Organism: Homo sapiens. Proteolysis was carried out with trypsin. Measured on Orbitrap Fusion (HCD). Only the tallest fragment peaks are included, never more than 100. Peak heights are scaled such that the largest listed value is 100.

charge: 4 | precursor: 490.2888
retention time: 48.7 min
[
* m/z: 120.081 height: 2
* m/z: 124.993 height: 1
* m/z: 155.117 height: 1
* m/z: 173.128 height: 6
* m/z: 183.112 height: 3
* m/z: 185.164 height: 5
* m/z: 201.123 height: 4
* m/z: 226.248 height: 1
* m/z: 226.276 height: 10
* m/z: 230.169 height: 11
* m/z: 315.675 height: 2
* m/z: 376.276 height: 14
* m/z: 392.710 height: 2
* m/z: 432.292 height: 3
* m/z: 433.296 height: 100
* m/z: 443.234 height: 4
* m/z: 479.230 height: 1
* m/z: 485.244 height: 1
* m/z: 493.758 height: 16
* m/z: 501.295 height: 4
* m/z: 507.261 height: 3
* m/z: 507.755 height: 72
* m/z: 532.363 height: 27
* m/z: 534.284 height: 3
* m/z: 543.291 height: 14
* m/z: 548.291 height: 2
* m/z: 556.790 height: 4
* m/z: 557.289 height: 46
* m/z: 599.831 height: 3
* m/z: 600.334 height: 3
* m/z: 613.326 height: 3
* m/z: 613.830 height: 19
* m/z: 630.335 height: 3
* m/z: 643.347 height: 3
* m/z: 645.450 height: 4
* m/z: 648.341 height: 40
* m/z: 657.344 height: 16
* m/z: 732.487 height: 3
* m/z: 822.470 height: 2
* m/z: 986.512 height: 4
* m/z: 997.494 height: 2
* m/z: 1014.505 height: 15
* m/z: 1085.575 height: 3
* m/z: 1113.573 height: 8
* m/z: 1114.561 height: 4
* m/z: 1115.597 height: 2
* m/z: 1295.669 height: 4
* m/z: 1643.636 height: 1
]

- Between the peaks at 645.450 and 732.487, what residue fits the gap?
  The two peaks differ by 87.037; this matches serine (S), residue mass 87.032.

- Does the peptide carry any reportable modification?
  Yes, it is modified: a TMT 6/10/11-plex tag on the N-terminus and a TMT 6/10/11-plex tag on K14.

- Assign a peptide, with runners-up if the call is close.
  1) (tmt)-RDEPTGEVLSLVGK(tmt)	99%

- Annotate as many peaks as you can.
  173.128 int LS-28
183.112 int LS-18
201.123 int LS
230.169 whole tag
315.675 b3^2
376.276 y1
433.296 y2
443.234 b6^2
501.295 b2
507.755 b7^2
532.363 y3
548.291 b8-18^2
557.289 b8^2
613.830 b9^2
630.335 b3
645.450 y4
648.341 b10-18^2
657.344 b10^2
732.487 y5
986.512 a7
997.494 b7-17
1014.505 b7
1085.575 a8
1113.573 b8
1295.669 b10-18